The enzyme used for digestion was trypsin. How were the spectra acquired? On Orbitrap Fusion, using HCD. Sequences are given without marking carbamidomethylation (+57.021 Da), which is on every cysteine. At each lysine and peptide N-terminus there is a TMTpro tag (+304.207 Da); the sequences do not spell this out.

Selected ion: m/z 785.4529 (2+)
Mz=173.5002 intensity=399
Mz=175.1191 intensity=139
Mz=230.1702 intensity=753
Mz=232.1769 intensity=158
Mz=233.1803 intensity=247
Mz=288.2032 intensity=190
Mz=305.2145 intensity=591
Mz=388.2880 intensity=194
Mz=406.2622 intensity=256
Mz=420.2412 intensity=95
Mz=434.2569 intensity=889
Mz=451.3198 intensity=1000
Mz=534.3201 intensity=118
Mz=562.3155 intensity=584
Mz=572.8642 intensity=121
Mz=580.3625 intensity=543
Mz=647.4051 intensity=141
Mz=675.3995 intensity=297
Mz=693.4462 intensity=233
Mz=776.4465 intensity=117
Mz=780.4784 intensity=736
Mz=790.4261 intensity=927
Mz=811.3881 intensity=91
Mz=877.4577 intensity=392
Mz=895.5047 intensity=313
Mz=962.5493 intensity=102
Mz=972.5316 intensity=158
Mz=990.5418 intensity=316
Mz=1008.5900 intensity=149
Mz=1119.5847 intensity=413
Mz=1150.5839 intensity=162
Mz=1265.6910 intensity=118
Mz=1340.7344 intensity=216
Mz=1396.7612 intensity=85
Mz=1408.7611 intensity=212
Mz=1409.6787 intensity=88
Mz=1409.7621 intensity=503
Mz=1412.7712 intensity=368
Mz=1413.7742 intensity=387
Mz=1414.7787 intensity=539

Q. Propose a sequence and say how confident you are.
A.
* EQLDSLEK: 0.99

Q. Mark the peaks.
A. whole tag 305.2145, a1 406.2622, b1 434.2569, y1 451.3198, a2 534.3201, b2 562.3155, y2 580.3625, a3 647.4051, b3 675.3995, y3 693.4462, p-H2O++ 776.4465, y4 780.4784, b4 790.4261, b5 877.4577, y5 895.5047, a6 962.5493, b6-H2O 972.5316, b6 990.5418, y6 1008.5900, b7 1119.5847

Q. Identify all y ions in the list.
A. y1, y2, y3, y4, y5 and y6.

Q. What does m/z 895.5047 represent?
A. m/z 895.5047 represents y5, namely the last 5 residues (DSLEK), charge 1+.